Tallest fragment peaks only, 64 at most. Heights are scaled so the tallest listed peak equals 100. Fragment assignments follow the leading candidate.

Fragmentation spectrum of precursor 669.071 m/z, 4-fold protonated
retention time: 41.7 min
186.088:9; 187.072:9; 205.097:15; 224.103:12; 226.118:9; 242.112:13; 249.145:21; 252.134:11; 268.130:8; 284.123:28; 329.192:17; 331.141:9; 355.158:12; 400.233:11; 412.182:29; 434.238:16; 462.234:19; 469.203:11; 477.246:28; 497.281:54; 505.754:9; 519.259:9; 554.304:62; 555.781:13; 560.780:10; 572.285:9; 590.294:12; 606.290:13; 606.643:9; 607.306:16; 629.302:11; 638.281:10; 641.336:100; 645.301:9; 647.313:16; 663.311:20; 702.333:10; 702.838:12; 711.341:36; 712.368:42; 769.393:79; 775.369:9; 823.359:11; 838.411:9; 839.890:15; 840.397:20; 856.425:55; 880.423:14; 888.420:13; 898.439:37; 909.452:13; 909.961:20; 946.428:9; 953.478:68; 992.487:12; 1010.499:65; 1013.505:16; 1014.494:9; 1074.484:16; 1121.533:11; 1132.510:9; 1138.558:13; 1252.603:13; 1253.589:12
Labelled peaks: y3 +GPR = 329.192 | y4 +A = 400.233 | y5 +P = 497.281 | y5 2+ = 249.145 | y6 +G = 554.304 | y7 +S = 641.336 | y8 +A = 712.368 | y9 +G = 769.393 | y10 +S = 856.425 | y11 +P = 953.478 | y11 2+ = 477.246 | y12 +G = 1010.499 | y12 2+ = 505.754 | y13 +Q = 1138.558 | y16 2+ +PGE = 711.341 | y19 2+ +P(+15.99)GS = 839.890 | y20 2+ +P = 888.420 | b2 +GF = 205.097 | b5 +SGL = 462.234 | b6 +Q = 590.294 | b7 +G = 647.313 | b10 +PPG = 898.439 | b14 = 1252.603 | y10-H2O = 838.411 | y12-H2O = 992.487 | y13-NH3 = 1121.533 | y13-H2O 2+ = 560.780 | y16-H2O 2+ = 702.333 | b4-H2O = 331.141 | b6-H2O = 572.285 | b7-H2O = 629.302 | b10-H2O = 880.423 | a5 = 434.238 | int(QG) = 186.088 | int(GE) = 187.072 | int(GSP-H2O) = 224.103 | int(GPA) = 226.118 | int(GSP) = 242.112 | int(GPP) = 252.134 | int(GPP(+15.99)) = 268.130 | int(PGE) = 284.123 | int(PP(+15.99)GS) = 355.158 | int(PGEQ) = 412.182 | int(PGEQG) = 469.203 | int(PPGPP(+15.99)G) = 519.259 | y16-H2O 2+ iso1 = 702.838 | y19 2+ iso1 = 840.397
Top candidate: GFSGLQGPPGPP(+15.99)GSPGEQGPSGASGPAGPR [70%]
Neutral mass: 2672.255 Da

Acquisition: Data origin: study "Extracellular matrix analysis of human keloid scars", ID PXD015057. Taxon: Homo sapiens. Sample details: material: dermis (de-epithelialized skin); extract: 4 M guanidine hydrochloride (integral ECM fraction). The enzyme used for digestion was trypsin. Spectra were acquired on Q Exactive.